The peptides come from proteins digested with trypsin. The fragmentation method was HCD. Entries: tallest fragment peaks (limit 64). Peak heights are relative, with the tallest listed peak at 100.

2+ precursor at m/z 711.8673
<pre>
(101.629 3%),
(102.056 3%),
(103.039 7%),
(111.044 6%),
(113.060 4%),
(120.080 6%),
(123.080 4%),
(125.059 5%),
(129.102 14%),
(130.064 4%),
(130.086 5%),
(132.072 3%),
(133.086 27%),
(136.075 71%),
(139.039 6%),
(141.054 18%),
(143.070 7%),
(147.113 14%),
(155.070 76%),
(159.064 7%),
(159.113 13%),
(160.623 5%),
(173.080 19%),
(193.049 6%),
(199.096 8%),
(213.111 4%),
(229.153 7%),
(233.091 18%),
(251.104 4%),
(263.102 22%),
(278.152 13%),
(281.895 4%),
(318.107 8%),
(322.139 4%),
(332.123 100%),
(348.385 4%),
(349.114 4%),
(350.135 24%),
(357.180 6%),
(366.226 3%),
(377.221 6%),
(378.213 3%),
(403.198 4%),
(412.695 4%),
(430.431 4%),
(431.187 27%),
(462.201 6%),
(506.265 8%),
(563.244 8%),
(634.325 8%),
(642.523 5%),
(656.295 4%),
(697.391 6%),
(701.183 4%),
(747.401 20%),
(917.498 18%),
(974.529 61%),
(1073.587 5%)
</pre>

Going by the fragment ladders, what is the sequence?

A neutral mass of 1421.720 Da follows from the precursor at m/z 711.8673 with charge 2+.

y ladder, starting at 19.018 for water plus a proton, read from the C-terminus:
y1 147.113: +128.095 = K
y2 278.152: +131.039 = M
y3 377.221: +99.069 = V
y4 506.265: +129.044 = E
y5 634.325: +128.060 = Q
y6 747.401: +113.076 = L/I
y8 917.498: +170.097 = maybe A + V, or G + L/I; order not shown
y9 974.529: +57.031 = G
y10 1073.587: +99.058 = V
Remainder from the last y ion to MH+: 349.14 = maybe W + Y; order not shown

Reading from the N-terminal end, the b series starts at a proton (1.007):
b2 263.102: +262.095 = maybe D + F, or M + M; order not shown
b3 350.135: +87.033 = S
b? 563.244: +213.109 = maybe G + R, or N + V; order not shown

Between the cleavages of b 563.244 and y 917.498, by the precursor mass: 57.01 = G
Between the cleavages of b 563.244 and y 747.401, by the precursor mass: 113.09 = L/I

That gives <262.095>SVGGLLQEVMK; these steps do not settle the rest. I and L are not distinguished.

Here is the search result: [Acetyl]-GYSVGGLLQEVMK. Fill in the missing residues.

[Acetyl]-GY weighs 262.095, for the gap of 262.095.
The peptide's calculated mass is 1421.722 Da.

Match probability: 0.99
Interpreted peaks: 147.113 -> y(1), 278.152 -> y(2), 377.221 -> y(3), 506.265 -> y(4), 634.325 -> y(5), 747.401 -> y(6), 917.498 -> y(8), 974.529 -> y(9), 1073.587 -> y(10), 263.102 -> b(2), 350.135 -> b(3), 563.244 -> b(6), 129.102 -> y(1)-H2O, 130.086 -> y(1)-NH3, 332.123 -> b(3)-H2O, 431.187 -> b(4)-H2O, 322.139 -> a(3), 233.091 -> internal-YS-H2O, 251.104 -> internal-YS, 102.056 -> imm. E, 136.075 -> imm. Y